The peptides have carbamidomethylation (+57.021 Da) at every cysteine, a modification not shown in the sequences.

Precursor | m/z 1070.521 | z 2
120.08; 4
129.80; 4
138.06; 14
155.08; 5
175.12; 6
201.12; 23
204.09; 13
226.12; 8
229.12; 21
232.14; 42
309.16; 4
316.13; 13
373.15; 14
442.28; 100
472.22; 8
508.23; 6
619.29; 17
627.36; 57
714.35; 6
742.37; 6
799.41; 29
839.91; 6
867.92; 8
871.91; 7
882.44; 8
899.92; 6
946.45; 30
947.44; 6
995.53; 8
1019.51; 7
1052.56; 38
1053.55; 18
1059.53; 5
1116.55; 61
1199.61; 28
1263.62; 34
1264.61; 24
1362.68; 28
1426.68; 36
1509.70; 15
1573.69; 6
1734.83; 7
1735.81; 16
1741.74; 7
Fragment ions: y1 +R = 175.12; y2 +G = 232.14; y4 +PI = 442.28; y6 +GQ = 627.36; y7 +D = 742.37; y8 +G = 799.41; y9 +M[+15.9949] = 946.45; y10 +L = 1059.53; y11 +G = 1116.55; y12 +F = 1263.62; y13 +Y = 1426.68; y14 +M[+15.9949] = 1573.69; y17²⁺ +GPA = 899.92; b2 +DL = 229.12; b7 = 714.35; y9-CH4SO = 882.44; y10-CH4SO = 995.53; y11-CH4SO = 1052.56; y12-CH4SO = 1199.61; y13-CH4SO = 1362.68; y17-CH4SO = 1734.83; y17-CH4SO²⁺ = 867.92; y18-H2O²⁺ = 947.44; a2 = 201.12; int GP = 155.08; int QP = 226.12; int PAM[+15.9949] = 316.13; int GPAM[+15.9949] = 373.15; immonium F = 120.08
Candidates:
1. DLIGPAM[+15.9949]YFGLM[+15.9949]GDGQPIGR [99%]
Formula: C94H146N24O29S2; Share of listed intensity explained: 79%; Backbone bonds with an ion: 14 of 19; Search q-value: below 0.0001; Neutral mass: 2139.027 Da

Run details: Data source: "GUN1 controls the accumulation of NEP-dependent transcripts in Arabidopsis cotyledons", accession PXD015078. Derived from Arabidopsis thaliana. Conditions of this sample: strain: Col-0; genotype: wild type; material: seedlings (cotyledons); treatment: lincomycin; time: 6 days after sowing; extract: soluble protein fraction. Enzyme used for proteolysis: trypsin. Note that the instrument was Q Exactive.